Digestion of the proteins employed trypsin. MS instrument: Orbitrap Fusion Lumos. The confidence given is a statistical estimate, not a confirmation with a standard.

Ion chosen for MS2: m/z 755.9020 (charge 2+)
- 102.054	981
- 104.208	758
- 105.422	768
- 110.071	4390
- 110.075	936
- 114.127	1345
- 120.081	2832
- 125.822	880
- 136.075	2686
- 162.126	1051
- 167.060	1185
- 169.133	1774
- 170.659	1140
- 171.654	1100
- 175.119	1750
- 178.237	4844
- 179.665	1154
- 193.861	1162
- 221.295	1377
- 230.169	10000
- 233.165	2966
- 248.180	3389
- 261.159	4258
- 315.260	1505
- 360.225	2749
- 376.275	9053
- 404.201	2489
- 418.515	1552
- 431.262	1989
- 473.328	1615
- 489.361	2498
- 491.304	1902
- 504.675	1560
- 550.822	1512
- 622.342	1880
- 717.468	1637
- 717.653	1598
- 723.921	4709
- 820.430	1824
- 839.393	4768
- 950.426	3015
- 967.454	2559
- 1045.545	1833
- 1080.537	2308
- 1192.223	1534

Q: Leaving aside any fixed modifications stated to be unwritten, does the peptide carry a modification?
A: Yes, this peptide carries carbamidomethylation on C8 and a TMT 6/10/11-plex tag on K11.

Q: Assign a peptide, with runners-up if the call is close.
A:
- LFVALQGC[Carbamidomethyl]MDK[TMT6plex] - 99%

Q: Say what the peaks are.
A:
immonium F 120.08
whole tag 230.17
a2 233.17
b2 261.16
b3 360.23
y1 376.28
b4 431.26
y2 491.30
y3 622.34
y5 839.39
y6-NH3 950.43
y6 967.45
y7 1080.54

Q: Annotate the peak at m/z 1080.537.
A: It is y7 at m/z 1080.537: the last 7 residues (LQGCMDK), charge 1+.

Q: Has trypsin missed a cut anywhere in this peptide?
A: It has none.

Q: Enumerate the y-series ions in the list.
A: y1, y2, y3, y5, y6 and y7.

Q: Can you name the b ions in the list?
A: b2, b3 and b4.